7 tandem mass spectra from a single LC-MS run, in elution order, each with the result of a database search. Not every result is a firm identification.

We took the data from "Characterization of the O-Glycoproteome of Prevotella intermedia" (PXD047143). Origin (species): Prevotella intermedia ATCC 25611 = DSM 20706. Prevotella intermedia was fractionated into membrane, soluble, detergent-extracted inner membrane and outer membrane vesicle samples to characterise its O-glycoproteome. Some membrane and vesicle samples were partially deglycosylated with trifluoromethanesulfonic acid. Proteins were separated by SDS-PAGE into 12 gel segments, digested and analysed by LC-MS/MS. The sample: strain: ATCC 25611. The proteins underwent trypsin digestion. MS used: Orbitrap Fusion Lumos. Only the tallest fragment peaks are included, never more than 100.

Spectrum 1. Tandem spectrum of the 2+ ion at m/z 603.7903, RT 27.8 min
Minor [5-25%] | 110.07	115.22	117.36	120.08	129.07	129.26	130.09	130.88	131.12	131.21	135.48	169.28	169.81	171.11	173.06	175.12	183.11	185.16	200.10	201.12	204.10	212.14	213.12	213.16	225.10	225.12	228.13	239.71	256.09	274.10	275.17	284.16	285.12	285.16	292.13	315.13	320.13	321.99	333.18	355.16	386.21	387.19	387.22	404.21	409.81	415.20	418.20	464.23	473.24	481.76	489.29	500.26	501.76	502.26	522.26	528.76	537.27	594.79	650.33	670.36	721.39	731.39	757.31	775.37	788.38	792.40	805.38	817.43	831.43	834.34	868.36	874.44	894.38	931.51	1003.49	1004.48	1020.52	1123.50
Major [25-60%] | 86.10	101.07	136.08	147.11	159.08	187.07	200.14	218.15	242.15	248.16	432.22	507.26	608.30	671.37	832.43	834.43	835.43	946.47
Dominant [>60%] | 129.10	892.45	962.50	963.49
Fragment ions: y1 +K (147.11), y2 +T (248.16), y4 +GW[Oxidation] (507.26), y5 +T (608.30), y6 +L (721.39), y7 +N (835.43), y8 +G (892.45), y9 +Q (1020.52), b2 +DA (187.07), b3 +Q (315.13), y1-18 (129.10), y1-17 (130.09), y3-18 (432.22), y7-18 (817.43), y8-18 (874.44), y9-17 (1003.49), y9-18^2 (501.76), y10-18^2 (537.27), a2 (159.08), p-18^2 (594.79), int(GNL) (285.16), Imm-L/I (86.10), Imm-Q (101.07)
Top hit: DAQGNLTGW[Oxidation]TK, 0.75

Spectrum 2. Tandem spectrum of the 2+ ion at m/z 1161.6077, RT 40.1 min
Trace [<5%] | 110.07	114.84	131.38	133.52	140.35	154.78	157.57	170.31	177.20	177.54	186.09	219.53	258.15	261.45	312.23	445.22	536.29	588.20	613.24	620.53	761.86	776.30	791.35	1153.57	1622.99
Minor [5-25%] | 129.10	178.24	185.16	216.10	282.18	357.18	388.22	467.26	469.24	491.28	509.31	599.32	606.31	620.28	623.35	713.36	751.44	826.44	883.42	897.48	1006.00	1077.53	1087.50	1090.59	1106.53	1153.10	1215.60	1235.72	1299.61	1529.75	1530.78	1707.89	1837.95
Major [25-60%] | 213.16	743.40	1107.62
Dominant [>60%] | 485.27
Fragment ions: y4 (388.22), y5 +P (485.27), y6 +N (599.32), y7 +N (713.36), y8 +I (826.44), y9 +A (897.48), y11 +PL (1107.62), y12 +K (1235.72), y16 (1707.89), y19^2 +STD (1006.00), b2 +VL (213.16), b3 +V (312.23), b10 (1087.50), b11 +K (1215.60), b17 (1837.95), y1-18 (129.10), y5-18 (467.26), y11-17 (1090.59), b9-18 (883.42), a2 (185.16), p-17^2 (1153.10), int(PLA) (282.18), int(PLAIN) (509.31), int(PLAINN) (623.35)
Top hit: VLVSTDGNN[Deamidated]WKPLAINNPPSGK, 0.50 or VLVSTDGN[Deamidated]NWKPLAINNPPSGK, 0.40
The fragments leave the site open.

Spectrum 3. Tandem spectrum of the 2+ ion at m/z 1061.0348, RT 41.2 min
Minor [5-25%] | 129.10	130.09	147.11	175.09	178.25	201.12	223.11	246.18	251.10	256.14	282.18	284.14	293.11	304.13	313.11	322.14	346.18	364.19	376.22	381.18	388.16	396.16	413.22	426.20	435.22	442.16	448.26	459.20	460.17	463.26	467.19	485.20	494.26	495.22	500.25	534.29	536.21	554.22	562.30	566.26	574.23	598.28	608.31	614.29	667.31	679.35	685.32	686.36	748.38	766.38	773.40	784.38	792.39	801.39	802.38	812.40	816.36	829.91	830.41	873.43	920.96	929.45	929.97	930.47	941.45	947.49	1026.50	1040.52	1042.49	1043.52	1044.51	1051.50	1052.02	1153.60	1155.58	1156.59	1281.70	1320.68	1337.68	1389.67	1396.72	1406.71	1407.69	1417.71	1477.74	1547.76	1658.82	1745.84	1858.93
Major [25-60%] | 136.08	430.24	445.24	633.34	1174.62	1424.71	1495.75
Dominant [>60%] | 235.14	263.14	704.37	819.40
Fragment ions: y1 +K (147.11), y2 +V (246.18), y3 +W[Oxidation] (448.26), y5 +GG (562.30), y6 +A (633.34), y7 +A (704.37), y8 +D (819.40), y9 +K (947.49), y11 +IN (1174.62), y12 +Y (1337.68), y13 +S (1424.71), y14 +A (1495.75), y14^2 (748.38), y15 +Y (1658.82), y15^2 (829.91), y16 +S (1745.84), y16^2 (873.43), y17 +L (1858.93), y17^2 (929.97), b2 +YV (263.14), b3 +L (376.22), b4 +S (463.26), b7 +YAS (784.38), b12 (1417.71), y1-18 (129.10), y1-17 (130.09), y3-18 (430.24), y8-18 (801.39), y9-17 (930.47), y10-18 (1043.52), y10-17 (1044.51), y13-18 (1406.71), y13-17 (1407.69), y14-18 (1477.74), y17-18^2 (920.96), b4-18 (445.24), b5-18 (608.31), b6-18 (679.35), b7-18 (766.38), a2 (235.14), int(LS) (201.12), int(SY-28) (223.11), int(SY) (251.10), int(SYA-18) (304.13), int(SYA) (322.14), int(LSY-18) (346.18), int(LSY) (364.19), int(AGGW[Oxidation]) (388.16), int(LSYA) (435.22), int(YASY) (485.20), Imm-Y (136.08), y15^2 iso1 (830.41)
Top hit: YVLSYASYINKDAAGGW[Oxidation]VK, 0.90
Bonds covered: 15 of 18

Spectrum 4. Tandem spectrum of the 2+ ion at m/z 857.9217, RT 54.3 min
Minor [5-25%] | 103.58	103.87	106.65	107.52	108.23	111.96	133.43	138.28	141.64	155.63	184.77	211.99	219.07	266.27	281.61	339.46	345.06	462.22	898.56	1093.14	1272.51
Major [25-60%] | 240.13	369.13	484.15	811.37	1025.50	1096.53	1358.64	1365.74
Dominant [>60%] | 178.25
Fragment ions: y2 +C[Cysteinyl]K (369.13), y3 +D (484.15), y6 +TLI (811.37), y8 +TL (1025.50), y9 +A (1096.53), y11 +DF (1358.64), b3-18 (240.13)
Top hit: GSIVDFATLTLIDC[Cysteinyl]K, 0.40

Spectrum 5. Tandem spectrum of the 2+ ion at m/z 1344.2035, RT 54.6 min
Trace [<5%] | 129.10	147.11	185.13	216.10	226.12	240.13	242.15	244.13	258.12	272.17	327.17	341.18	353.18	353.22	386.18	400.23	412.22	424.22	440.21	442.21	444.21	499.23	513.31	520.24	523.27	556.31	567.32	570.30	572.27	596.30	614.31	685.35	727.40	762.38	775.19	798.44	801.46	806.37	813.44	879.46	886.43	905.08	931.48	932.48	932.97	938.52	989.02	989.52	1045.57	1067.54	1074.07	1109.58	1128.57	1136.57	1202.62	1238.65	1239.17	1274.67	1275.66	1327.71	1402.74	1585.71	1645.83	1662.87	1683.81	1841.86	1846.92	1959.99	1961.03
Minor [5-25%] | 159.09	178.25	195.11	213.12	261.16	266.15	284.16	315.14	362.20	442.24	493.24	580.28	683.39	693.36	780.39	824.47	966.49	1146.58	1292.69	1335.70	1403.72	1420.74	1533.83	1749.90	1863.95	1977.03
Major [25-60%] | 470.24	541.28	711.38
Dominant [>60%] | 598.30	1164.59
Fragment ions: y1 +K (147.11), y2 +N (261.16), y3 +T (362.20), y4 +M (493.24), y5 +S (580.28), y6 +L (693.36), y7 +S (780.39), y8 +V (879.46), y9 +S (966.49), y10 +T (1067.54), y11 +P (1164.59), y12 +K (1292.69), y13 +Q (1420.74), y14 +L (1533.83), y15 +E (1662.87), y16 +S (1749.90), y17 +N (1863.95), y17^2 (932.48), y18 +I (1977.03), y18^2 (989.02), y19^2 +I (1045.57), y20^2 +G (1074.07), y21^2 +A (1109.58), y22^2 +W (1202.62), b2 +[Delta:H(2)C(2)]-VS (213.12), b3 +A (284.16), b4 +W (470.24), b5 +A (541.28), b6 +G (598.30), b7 +I (711.38), b8 +I (824.47), b9 +N (938.52), y1-18 (129.10), y2-17 (244.13), y7-18 (762.38), y11-18 (1146.58), y12-18 (1274.67), y12-17 (1275.66), y13-18 (1402.74), y13-17 (1403.72), y15-17 (1645.83), y17-17 (1846.92), y18-17 (1959.99), b2-18 (195.11), b3-18 (266.15), b5-18 (523.27), b11-18 (1136.57), b19-17^2 (989.52), a2 (185.13), a4 (442.24), a6 (570.30), a7 (683.39), p-17^2 (1335.70), int(TN) (216.10), int(LQ) (242.15), int(AW) (258.12), int(WAG) (315.14), int(AWAG) (386.18), int(INSE) (444.21), Imm-W (159.09)
Top hit: [Delta:H(2)C(2)]-VSAWAGIINSELQKPTSVSLSMTNK, 0.90
Bonds covered: 23 of 24

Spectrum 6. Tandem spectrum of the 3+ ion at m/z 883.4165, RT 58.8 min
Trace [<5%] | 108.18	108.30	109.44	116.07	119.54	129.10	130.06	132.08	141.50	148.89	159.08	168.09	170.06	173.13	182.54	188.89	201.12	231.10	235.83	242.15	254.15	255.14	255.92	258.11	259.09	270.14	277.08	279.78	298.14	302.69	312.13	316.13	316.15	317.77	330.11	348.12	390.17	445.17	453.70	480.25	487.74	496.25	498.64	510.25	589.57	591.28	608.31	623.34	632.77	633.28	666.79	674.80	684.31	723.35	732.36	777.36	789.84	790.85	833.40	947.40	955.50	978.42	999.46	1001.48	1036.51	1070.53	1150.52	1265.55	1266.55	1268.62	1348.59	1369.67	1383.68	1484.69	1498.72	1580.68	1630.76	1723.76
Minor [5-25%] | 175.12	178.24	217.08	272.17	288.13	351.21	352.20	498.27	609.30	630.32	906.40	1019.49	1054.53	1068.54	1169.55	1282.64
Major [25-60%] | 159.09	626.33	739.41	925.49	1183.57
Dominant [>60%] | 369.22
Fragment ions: y1 +R (175.12), y2 +P (272.17), y3 +P (369.22), y4 +E (498.27), y5 +Q (626.33), y6 +I (739.41), y7 +W (925.49), y8 +E[Methyl] (1068.54), y9 +D (1183.57), y10 +V (1282.64), y11 +T (1383.68), y12 +D (1498.72), b2 +WT (288.13), b5 +DKV (630.32), b6 +M[Oxidation] (777.36), b7 +E (906.40), b7^2 (453.70), b8 +L (1019.49), b8^2 (510.25), b9 +M (1150.52), b10 +D (1265.55), b10^2 (633.28), b13 +TVD (1580.68), b13^2 (790.85), b14 +E[Methyl] (1723.76), y2-17 (255.14), y3-18 (351.21), y3-17 (352.20), y4-18 (480.25), y5-18 (608.31), y5-17 (609.30), b8-18 (1001.48), b11-18 (1348.59), b11-18^2 (674.80), int(TV-28) (173.13), int(TV) (201.12), int(TD) (217.08), int(DE[Methyl]-28) (231.10), int(IQ) (242.15), int(QE) (258.11), int(DE[Methyl]) (259.09), int(M[Oxidation]E) (277.08), int(DTV-18) (298.14), int(DTV) (316.15), int(MDT-18) (330.11), int(MDT) (348.12), int(M[Oxidation]EL) (390.17), int(DE[Methyl]W) (445.17), Imm-W (159.09), b10 iso1 (1266.55)
Top hit: WTDKVM[Oxidation]ELMDTVDE[Methyl]WIQEPPR, 0.85
Bonds covered: 17 of 20
Taxon: Prevotella intermedia

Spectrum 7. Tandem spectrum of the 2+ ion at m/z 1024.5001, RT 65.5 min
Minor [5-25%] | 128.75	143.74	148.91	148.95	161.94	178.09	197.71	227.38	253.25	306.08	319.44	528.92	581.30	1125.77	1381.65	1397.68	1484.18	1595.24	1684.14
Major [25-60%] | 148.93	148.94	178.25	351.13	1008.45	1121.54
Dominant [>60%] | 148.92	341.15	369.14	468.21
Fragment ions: y9 (1008.45), y10 +L (1121.54), b2 +[Acetyl]-YY (369.14), b3 +V (468.21), b4 +L (581.30), b2-18 (351.13), a1 (178.09), a2 (341.15)
Top hit: [Acetyl]-YYVLAQFLTSDNQTTNK, 0.40